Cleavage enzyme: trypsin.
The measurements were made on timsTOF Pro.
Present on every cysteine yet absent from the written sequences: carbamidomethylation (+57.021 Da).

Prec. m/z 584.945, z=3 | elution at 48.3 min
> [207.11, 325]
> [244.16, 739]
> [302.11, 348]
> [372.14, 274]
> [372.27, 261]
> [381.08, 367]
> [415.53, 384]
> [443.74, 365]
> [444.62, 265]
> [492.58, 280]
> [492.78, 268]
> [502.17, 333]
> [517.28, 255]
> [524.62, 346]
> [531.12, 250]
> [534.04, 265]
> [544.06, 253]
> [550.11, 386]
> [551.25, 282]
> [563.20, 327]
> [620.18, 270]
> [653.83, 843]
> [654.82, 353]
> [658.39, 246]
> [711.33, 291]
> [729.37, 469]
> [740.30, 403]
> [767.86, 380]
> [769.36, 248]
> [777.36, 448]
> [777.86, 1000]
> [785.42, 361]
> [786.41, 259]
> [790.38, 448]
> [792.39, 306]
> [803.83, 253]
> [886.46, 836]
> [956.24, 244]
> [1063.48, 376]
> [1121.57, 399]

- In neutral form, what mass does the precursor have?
  1751.813 Da, calculated as (m/z − 1.00728) × 3.

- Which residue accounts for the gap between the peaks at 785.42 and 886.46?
  Gap: 101.04 | Match: threonine (T) | Residue mass: 101.05

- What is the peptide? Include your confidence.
  SLMDWSFTEHFKPK
P(correct): 99%
Also possible: none

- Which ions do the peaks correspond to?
  244.16 y2 | 372.27 y3 | 443.74 y7++ | 517.28 y8++ | 653.83 y10++ | 711.33 y11++ | 767.86 y12-H2O++ | 785.42 y6 | 886.46 y7

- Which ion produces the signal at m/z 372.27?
  The ion observed at m/z 372.27 is y3. It represents the last 3 residues (KPK), charge 1+.